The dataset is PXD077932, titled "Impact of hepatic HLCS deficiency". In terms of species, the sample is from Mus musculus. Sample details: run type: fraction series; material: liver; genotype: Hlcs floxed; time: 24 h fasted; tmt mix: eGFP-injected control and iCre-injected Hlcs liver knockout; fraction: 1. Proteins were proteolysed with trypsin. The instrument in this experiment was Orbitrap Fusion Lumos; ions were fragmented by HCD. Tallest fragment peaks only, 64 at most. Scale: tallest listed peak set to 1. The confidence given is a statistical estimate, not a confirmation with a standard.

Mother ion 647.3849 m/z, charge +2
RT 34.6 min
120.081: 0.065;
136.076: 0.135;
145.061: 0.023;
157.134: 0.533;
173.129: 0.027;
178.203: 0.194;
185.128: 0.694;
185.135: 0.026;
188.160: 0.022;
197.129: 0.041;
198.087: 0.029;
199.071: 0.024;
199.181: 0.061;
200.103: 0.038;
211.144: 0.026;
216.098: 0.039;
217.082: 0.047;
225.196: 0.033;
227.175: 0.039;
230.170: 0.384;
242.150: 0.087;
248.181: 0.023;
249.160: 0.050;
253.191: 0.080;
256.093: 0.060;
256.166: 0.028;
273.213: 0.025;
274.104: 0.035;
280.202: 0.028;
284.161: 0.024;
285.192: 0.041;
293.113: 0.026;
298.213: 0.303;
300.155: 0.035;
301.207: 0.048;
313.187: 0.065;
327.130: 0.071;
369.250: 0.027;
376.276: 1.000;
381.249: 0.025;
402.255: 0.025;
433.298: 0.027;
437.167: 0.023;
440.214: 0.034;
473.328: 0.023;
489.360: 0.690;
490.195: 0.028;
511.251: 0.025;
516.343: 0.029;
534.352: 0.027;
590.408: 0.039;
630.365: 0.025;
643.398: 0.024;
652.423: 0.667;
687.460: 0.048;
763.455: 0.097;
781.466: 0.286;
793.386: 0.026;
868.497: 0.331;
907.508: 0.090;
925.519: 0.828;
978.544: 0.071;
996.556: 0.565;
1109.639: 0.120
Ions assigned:
| m/z | ion |
|---|---|
| 376.276 | y1 +K[TMT6plex] |
| 925.519 | y6 |
| 996.556 | y7 +A |
| 1109.639 | y8 +L |
| 185.128 | b2 +LA |
| 298.213 | b3 +L |
| 369.250 | b4 +A |
| 907.508 | y6-H2O |
| 978.544 | y7-H2O |
| 280.202 | b3-H2O |
| 157.134 | a2 |
| 256.166 | int ALA |
| 293.113 | int YE |
| 136.076 | immonium Y |
| 230.170 | intact tag |
Proposed sequence: LALASLGYEK[TMT6plex]
Estimated probability: 35%
Close rivals: LALASGLYEK[TMT6plex] (prob. 5%); other (prob. 60%)
Precursor neutral mass: 1292.755 Da